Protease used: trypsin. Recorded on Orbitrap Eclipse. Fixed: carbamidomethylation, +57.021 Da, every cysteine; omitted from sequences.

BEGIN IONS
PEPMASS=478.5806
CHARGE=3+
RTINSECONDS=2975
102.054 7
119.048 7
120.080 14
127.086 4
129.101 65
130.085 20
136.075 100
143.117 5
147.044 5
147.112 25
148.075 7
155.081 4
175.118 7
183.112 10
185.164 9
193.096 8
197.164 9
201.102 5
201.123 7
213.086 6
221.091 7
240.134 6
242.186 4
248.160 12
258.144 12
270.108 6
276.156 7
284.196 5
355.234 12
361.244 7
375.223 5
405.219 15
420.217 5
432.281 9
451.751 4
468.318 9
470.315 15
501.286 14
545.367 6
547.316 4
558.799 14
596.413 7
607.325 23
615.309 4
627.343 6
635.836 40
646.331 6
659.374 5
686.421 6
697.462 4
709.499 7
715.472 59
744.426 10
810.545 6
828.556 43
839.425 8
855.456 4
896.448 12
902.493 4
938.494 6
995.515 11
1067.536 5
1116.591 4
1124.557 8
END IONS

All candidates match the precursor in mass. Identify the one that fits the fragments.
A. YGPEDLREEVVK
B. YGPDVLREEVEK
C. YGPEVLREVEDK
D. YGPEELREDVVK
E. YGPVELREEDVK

YGPDVLREEVEK (B). b and y ions matched: 6 for A, 11 for B, 6 for C, 6 for D and 6 for E.

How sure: confident
Assignments:
mz,ion
147.112,y1 +K
276.156,y2 +E
375.223,y3 +V
902.493,y7
451.751,y7++
501.286,y8++ +V
1116.591,y9 +D
558.799,y9++
607.325,y10++ +P
405.219,y10+++
635.836,y11++ +G
221.091,b2 +YG
129.101,y1-H2O
130.085,y1-NH3
258.144,y2-H2O
193.096,a2
270.108,internal-GPD
102.054,imm(E)
136.075,imm(Y)
Likely co-fragmented peptide: KLGLIALTK, 2+, precursor 478.83. Ions: b2 242.186, y2 248.160, y3 361.244, y4 432.281, y5 545.367, b6 596.413, b7 709.499, y7 715.472, b8 810.545, y8 828.556